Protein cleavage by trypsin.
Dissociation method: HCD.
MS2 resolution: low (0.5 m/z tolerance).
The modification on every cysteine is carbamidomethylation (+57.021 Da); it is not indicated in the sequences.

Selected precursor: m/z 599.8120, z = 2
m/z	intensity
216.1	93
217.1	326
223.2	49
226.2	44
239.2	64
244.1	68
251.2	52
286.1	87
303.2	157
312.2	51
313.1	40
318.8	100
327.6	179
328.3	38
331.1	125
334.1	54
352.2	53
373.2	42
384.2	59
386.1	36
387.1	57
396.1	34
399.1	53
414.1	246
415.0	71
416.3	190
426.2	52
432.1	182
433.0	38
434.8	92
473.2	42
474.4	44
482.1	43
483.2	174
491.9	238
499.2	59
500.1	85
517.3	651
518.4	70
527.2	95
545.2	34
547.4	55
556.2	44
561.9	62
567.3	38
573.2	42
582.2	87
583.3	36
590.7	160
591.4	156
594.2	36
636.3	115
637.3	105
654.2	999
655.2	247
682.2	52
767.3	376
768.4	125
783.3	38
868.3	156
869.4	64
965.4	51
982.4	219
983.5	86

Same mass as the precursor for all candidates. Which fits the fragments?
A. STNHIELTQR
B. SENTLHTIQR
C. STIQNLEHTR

Option B: SENTLHTIQR. Matched ions (b and y): 4 for A, 18 for B and 3 for C.

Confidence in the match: 99%
Peak assignments: 217.1 = b2 | 286.1 = y2-NH3 | 303.2 = y2 | 318.8 = y5-H2O²⁺ | 327.6 = y5²⁺ | 331.1 = b3 | 399.1 = y3-NH3 | 414.1 = b4-H2O | 416.3 = y3 | 432.1 = b4 | 433.0 = b4 13C | 434.8 = y7²⁺ | 491.9 = y8²⁺ | 499.2 = y4-H2O | 517.3 = y4 | 518.4 = y4 13C | 527.2 = b5-H2O | 545.2 = b5 | 590.7 = precursor-H2O²⁺ | 636.3 = y5-H2O | 654.2 = y5 | 655.2 = y5 13C | 682.2 = b6 | 767.3 = y6 | 768.4 = y6 13C | 783.3 = b7 | 868.3 = y7 | 869.4 = y7 13C | 965.4 = y8-NH3 | 982.4 = y8 | 983.5 = y8 13C